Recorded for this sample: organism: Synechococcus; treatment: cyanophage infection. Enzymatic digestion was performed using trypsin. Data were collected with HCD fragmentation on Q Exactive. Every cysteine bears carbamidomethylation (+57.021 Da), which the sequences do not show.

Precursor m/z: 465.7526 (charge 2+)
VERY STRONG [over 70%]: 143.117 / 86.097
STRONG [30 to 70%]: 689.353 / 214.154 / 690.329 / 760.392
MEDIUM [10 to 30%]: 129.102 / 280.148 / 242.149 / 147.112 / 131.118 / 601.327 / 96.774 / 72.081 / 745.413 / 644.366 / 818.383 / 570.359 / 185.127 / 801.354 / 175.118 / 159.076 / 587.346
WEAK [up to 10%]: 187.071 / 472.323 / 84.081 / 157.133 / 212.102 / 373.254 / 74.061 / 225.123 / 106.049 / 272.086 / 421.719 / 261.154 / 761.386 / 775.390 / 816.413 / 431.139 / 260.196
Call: none found
Measured neutral mass: 929.491 Da